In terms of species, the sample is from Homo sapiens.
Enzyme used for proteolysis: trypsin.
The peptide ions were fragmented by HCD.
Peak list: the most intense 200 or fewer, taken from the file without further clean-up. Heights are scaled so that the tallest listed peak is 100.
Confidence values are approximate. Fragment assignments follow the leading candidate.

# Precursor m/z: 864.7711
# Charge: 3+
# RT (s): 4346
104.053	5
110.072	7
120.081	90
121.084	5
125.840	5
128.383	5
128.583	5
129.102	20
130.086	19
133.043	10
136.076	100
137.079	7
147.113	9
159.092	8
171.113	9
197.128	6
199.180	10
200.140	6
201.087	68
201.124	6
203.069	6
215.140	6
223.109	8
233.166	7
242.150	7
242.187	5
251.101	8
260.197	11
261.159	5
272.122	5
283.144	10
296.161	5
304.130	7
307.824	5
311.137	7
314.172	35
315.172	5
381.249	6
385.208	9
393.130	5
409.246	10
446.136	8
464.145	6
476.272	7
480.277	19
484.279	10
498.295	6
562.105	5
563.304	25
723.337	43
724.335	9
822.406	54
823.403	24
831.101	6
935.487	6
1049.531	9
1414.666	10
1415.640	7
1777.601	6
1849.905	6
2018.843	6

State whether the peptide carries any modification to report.
Yes, the peptide is modified: carbamidomethylation on C18.

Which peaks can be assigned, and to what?
y1+ 147.113 | y2+ 260.197 | y4+ 476.272 | y5+ 563.304 | y6+ 723.337 | y7+ 822.406 | y8+ 935.487 | y9+ 1049.531 | y12+ 1414.666 | b2+ 201.087 | b3+ 314.172 | b5+ 498.295 | y1-H2O+ 129.102 | y1-NH3+ 130.086 | y2-H2O+ 242.187 | b3-H2O+ 296.161 | b4-H2O+ 409.246 | b5-H2O+ 480.277 | AV internal 171.113 | LS internal 201.124 | SD internal 203.069 | SY-CO internal 223.109 | FL-CO internal 233.166 | AVA internal 242.150 | SY internal 251.101 | FL internal 261.159 | YF-CO internal 283.144 | YF internal 311.137 | C(cam)SSE internal 464.145 | immonium F 120.081 | immonium C(cam) 133.043 | immonium Y 136.076 | immonium F M+1 121.084 | immonium Y M+1 137.079 | b3+ M+1 315.172 | y6+ M+1 724.335 | y7+ M+1 823.403

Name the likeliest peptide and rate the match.
EALIAVASYFLSDYNIVC(cam)SSEIK (almost certain, 99%)

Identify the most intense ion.
It is immonium Y at m/z 136.076: the immonium ion of tyrosine.

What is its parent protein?
Dynein axonemal heavy chain 8 (DNAH8, Q96JB1), residues 2984 to 3006.

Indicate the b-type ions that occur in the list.
b2, b3 and b5.